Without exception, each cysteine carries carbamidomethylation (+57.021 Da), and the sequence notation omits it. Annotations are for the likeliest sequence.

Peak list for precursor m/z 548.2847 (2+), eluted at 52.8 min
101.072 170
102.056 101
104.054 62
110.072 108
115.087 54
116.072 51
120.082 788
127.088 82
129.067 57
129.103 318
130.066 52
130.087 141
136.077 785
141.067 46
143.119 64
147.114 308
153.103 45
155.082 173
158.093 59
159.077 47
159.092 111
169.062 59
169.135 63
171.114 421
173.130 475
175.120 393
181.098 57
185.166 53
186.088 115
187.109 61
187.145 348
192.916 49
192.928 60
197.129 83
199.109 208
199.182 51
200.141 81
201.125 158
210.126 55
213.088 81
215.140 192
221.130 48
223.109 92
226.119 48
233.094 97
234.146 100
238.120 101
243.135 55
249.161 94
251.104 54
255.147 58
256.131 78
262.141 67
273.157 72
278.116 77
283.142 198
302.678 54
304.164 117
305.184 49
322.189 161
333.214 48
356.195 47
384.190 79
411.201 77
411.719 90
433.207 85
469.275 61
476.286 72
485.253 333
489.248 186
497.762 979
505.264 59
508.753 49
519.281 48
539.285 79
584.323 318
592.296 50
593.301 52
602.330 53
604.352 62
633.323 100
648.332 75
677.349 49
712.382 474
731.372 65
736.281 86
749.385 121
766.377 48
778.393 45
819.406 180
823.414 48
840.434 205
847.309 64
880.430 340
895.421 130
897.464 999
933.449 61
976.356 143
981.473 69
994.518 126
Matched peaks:
175.120  y1 +R
322.189  y2 +F
485.253  y3 +Y
584.323  y4 +V
712.382  y5 +Q
840.434  y6 +Q
897.464  y7 +G
994.518  y8 +P
497.762  y8^2+
199.109  b2 +TP
256.131  b3 +G
384.190  b4 +Q
158.093  y1-17
823.414  y6-17
880.430  y7-17
489.248  y8-17^2+
181.098  b2-18
238.120  b3-18
171.114  a2
356.195  a4
539.285  parent-18^2+
127.088  PG-28 internal
155.082  PG internal
186.088  GQ internal
283.142  PGQ internal
411.201  PGQQ internal
101.072  immonium Q
120.082  immonium F
136.077  immonium Y
Top candidate: TPGQQVYFR (99%)
PTMs: none | Calculated monoisotopic mass: 1094.5509 Da | Precursor error: +3.6 ppm | Bond coverage: 8 of 8 | Protein's organism: Homo sapiens | Observed mass: 1094.555 Da | Order not shown by the fragments: none

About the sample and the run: The sample originates from Homo sapiens. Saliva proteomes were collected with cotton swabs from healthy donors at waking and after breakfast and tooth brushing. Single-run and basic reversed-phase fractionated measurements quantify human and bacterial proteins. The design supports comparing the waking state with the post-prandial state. The sample: material: saliva; clinical group: healthy; fraction: 1. Note that fragmentation was by HCD.